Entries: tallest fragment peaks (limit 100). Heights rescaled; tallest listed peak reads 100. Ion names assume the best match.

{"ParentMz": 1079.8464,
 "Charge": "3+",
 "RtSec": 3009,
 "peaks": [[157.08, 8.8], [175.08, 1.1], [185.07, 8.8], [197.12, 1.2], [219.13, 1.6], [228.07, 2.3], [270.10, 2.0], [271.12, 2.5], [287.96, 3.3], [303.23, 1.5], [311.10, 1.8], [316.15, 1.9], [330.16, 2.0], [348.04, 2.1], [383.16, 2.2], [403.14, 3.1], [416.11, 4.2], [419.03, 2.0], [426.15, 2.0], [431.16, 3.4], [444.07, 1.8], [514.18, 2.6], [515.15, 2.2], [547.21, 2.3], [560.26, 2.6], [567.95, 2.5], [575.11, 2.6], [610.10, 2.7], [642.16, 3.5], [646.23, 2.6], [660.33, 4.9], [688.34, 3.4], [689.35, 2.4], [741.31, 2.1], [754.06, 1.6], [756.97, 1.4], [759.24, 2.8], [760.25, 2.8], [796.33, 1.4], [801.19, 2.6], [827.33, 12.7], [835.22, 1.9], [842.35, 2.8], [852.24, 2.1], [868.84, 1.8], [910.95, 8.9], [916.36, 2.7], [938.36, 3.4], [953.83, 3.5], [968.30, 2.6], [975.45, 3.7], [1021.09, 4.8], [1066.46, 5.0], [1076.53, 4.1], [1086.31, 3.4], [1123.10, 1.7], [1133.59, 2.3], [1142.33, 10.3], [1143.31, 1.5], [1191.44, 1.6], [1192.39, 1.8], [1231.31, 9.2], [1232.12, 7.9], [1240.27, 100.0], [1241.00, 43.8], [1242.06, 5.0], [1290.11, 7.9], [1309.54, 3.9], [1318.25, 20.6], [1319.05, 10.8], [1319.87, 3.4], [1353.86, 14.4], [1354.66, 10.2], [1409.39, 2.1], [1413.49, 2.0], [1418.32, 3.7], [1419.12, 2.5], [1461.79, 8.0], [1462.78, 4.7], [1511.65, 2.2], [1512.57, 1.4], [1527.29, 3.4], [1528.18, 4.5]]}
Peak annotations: 157.08 a2+ or y1-H2O+ | 185.07 b2+ | 316.15 b3+ | 403.14 b4+ | 431.16 y4+ | 514.18 b5-H2O+ | 560.26 y5+ | 642.16 b7-H2O+ | 660.33 b7+ | 688.34 y6+ | 741.31 b8-H2O+ | 759.24 b8+ | 827.33 y22+++ | 842.35 y15++ | 910.95 y16++ | 938.36 y8+ | 1021.09 y18++ | 1066.46 y9+ | 1142.33 y20++ | 1231.31 y22-H2O++ | 1240.27 y22++ | 1318.25 y24++ | 1353.86 y25++ | 1418.32 y26++ | 1461.79 y27++ | 1511.65 y13+ | 1512.57 y13+ isotope | 1527.29 y28++
Putative peptide: AIMSEAGVPVIEGYHGDDQSDQHLKEQAGR - confident
PTMs: none | Calculated mass: 3236.5157 Da | Precursor mass error: +0.5 ppm | Intensity explained: 56% | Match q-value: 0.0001

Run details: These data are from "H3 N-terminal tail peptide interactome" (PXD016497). Taxon: Xenopus laevis. Recorded for this sample: material: egg extract; extract: biotinylated H3.3 N-terminal tail peptide pull-down, streptavidin beads. Digestion of the proteins employed trypsin. Which instrument and fragmentation? Orbitrap Fusion and HCD. Fragment tolerance: 0.5 m/z.